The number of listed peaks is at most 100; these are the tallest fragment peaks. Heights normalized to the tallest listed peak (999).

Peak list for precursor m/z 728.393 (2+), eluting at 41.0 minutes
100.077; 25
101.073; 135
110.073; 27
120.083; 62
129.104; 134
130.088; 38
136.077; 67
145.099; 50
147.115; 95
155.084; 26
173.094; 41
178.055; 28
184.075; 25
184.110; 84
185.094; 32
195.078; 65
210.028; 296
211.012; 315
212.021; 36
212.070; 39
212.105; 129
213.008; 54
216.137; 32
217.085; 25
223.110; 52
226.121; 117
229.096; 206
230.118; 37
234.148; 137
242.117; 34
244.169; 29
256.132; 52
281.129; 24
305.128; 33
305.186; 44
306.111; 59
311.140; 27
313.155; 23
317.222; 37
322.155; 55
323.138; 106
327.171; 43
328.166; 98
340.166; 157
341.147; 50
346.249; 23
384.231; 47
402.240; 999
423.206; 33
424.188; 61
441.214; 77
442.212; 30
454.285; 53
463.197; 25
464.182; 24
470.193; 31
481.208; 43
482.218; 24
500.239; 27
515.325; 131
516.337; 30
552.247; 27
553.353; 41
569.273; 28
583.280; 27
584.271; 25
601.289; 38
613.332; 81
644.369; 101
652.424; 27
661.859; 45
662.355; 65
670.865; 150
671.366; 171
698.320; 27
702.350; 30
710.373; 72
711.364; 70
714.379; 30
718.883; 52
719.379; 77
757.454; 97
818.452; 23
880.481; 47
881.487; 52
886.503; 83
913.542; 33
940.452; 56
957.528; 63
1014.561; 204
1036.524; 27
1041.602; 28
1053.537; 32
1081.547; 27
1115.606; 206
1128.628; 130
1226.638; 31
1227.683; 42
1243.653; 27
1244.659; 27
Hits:
#1 NPQTGAEIEIPASK at M+1 (0.90)
Modifications: none; Chemical formula: C62H103N17O23; Residues the ladder does not order: none
Fragment ions: 101.073 is immonium Q, 129.104 is y1-18, 130.088 is y1-17, 147.115 is y1, 184.110 is a2, 195.078 is b2-17, 212.105 is b2, 216.137 is y2-18, 226.121 is internal PQ, 230.118 is internal QT, 234.148 is y2, 256.132 is internal PAS, 305.186 is y3, 322.155 is b3-18, 323.138 is b3-17, 327.171 is internal PQT, 340.166 is b3, 384.231 is y4-18, 402.240 is y4, 423.206 is b4-18, 424.188 is b4-17, 441.214 is b4, 481.208 is b5-17, 515.325 is y5, 552.247 is b6-17, 569.273 is b6, 584.271 is internal PQTGAE, 613.332 is y12-18^2, 644.369 is y6, 661.859 is y13-18^2, 662.355 is y13-17^2, 670.865 is y13^2, 671.366 is y13^2 13C, 698.320 is b7, 718.883 is parent-18^2, 719.379 is parent-17^2, 757.454 is y7, 886.503 is y8, 940.452 is b9, 957.528 is y9, 1014.561 is y10, 1053.537 is b10, 1115.606 is y11, 1226.638 is y12-17
Likely also present: NNVSQNFVVHGLK/2 at m/z 728.39, with 229.096 is b2, 317.222 is y3, 328.166 is b3, 454.285 is y4, 553.353 is y5, 652.424 is y6, 913.542 is y8, 1041.602 is y9, 1128.628 is y10

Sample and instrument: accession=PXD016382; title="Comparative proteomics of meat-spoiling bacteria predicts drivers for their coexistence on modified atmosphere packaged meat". Recorded for this sample: material: bacterial cells; medium: meat simulation medium; time: exponential growth phase. The sample was digested using trypsin. Instrument: Q Exactive HF-X (fragmentation by HCD).